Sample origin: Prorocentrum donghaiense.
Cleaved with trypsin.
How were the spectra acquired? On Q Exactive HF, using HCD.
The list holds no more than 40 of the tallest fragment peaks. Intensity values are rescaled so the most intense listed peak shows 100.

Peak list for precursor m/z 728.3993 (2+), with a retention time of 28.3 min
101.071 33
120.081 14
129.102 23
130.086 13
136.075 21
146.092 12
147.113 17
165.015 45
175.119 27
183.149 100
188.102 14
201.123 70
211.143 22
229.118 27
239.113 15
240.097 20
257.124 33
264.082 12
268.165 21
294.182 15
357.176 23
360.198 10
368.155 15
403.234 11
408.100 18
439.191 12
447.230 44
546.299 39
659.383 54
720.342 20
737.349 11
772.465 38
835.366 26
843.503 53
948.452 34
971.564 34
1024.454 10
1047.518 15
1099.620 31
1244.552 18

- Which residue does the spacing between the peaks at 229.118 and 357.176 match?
  The spacing of 128.058 matches glutamine (Q), whose residue mass is 128.059.

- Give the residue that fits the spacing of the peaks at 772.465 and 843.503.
  Gap 71.038: alanine (A), residue mass 71.037.

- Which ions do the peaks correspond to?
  {"y1": 175.119, "y3": 360.198, "y4": 447.230, "y5": 546.299, "y6": 659.383, "y7": 772.465, "y8": 843.503, "y9": 971.564, "y10": 1099.620, "b2": 229.118, "b3": 357.176, "a2": 201.123, "QQ internal": 257.124, "Q immonium": 101.071}

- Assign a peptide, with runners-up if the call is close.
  {"DIQQQAIIVSGQR": "99%"}

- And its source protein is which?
  RNA helicase (PCOR1329_LOCUS67239, A0ABN9WKZ6, Prorocentrum cordatum), residues 405 to 417.

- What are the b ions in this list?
  b2 and b3.